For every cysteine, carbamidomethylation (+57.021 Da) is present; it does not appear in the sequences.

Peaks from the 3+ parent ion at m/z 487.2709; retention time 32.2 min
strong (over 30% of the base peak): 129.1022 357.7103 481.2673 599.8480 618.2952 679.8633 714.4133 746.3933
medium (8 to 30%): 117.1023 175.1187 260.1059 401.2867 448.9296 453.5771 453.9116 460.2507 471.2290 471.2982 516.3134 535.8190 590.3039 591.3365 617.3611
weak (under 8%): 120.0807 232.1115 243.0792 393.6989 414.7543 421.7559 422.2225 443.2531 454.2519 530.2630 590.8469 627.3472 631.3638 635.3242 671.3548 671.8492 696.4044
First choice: DRQAFKPTDILR
Posterior probability: 99%
Not ruled out: none close
Share of listed intensity explained: 53%
Identified fragments: y(6) at 714.4133, y(6)++ at 357.7103, b(5) at 618.2952, b(6) at 746.3933, prec-H2O+++ at 481.2673, y(5) at 617.3611, y(11)+++ at 448.9296, y(1) at 175.1187, y(4) at 516.3134, b(4) at 471.2290, a(5) at 590.3039, y(3) at 401.2867, b(7)++ at 422.2225, immonium F at 120.0807, b(9)++ at 530.2630, y(6)-H2O at 696.4044, y(7)++ at 421.7559

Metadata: Sample details: run type: standard. Fragmentation mode: HCD. No biological sample was used; the peptides were synthesised.